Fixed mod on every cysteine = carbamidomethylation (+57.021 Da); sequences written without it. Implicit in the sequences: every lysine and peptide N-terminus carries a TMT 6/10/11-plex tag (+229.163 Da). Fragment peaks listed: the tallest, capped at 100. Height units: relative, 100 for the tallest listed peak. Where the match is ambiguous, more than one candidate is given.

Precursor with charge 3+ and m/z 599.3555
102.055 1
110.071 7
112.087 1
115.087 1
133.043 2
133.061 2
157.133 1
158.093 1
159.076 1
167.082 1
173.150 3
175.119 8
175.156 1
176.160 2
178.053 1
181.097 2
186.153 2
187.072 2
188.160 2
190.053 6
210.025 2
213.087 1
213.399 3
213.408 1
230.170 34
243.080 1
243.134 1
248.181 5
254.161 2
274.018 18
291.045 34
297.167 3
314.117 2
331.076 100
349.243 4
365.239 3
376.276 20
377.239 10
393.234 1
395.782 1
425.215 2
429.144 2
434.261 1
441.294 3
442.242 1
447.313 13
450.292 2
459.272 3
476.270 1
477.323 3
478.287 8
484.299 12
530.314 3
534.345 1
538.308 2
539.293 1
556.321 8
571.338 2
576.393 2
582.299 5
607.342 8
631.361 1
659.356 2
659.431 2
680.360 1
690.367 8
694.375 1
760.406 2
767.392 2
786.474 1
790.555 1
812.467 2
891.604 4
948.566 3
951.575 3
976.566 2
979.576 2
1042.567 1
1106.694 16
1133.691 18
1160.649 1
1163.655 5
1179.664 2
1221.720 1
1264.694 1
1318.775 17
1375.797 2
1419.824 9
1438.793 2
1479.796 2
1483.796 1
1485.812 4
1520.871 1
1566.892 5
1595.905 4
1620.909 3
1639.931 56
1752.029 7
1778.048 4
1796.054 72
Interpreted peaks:
* 230.170 = intact tag
* 349.243 = a1
* 376.276 = y1
* 377.239 = b1
* 395.782 = y3(2+)
* 450.292 = a2
* 478.287 = b2
* 690.367 = b4
* 790.555 = y3
* 891.604 = y4
* 1106.694 = y6
* 1221.720 = y7
* 1318.775 = y8
* 1419.824 = y9
* 1796.054 = p
Shortlist:
1) FTPDSQTGKK, 0.99
Precursor mass error: -0.1 ppm | Share of listed intensity explained: 32% | Backbone bonds with an ion: 7 of 9 | From protein: Pre-mRNA-splicing regulator WTAP (WTAP, Q15007)

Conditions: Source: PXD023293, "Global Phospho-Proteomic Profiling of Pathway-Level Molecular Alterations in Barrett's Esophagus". This sample is of Homo sapiens origin. The sample: material: esophageal biopsy; multiplexed: Barrett's esophagus, paired adjacent normal and non-Barrett's control biopsies. The digesting enzyme was trypsin. The instrument used was Q Exactive HF-X. Fragment m/z values are singly charged equivalents where a charge could be assigned, and as recorded otherwise.